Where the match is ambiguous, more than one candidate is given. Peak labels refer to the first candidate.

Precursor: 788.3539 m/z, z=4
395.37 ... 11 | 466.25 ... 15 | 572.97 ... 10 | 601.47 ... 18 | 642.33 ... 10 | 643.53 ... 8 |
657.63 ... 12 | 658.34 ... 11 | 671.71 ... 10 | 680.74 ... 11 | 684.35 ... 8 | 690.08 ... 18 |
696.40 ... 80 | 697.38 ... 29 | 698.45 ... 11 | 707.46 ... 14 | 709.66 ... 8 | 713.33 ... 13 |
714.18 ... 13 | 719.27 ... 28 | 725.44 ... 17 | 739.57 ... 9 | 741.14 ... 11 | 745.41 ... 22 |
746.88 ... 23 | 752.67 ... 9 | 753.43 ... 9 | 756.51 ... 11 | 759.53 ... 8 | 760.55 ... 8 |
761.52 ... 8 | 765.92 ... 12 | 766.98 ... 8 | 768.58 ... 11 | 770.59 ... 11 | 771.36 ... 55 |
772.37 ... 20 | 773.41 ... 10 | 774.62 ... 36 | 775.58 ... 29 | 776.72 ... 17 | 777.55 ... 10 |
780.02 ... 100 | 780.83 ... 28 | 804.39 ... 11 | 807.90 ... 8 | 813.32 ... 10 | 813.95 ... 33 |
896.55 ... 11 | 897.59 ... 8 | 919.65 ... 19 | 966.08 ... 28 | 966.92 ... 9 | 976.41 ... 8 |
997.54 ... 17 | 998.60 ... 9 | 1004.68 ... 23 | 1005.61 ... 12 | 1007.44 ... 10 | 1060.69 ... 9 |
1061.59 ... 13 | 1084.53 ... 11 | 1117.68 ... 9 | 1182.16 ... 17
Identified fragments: y4 466.25, y7++ +PPE 395.37, y21++ 1117.68, y22+++ +S 774.62, b21++ 1060.69, y7-H2O 771.36, y7-H2O M+1 772.37
Rank 1: GSDTDSEHSAAGSPPC[Carbamidomethyl]HSPELLQPPEPGHR picked at isotope +1
How sure: 0.25
Measured neutral mass: 3149.386 Da (M+1 peak)

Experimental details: The sample: run type: standard; material: synthetic tryptic peptide pool. Instrument used: Orbitrap Fusion ETD. Fragmentation used: CID. Fragments were measured at unit resolution, so match them within 0.5 m/z. Material: synthetic peptides.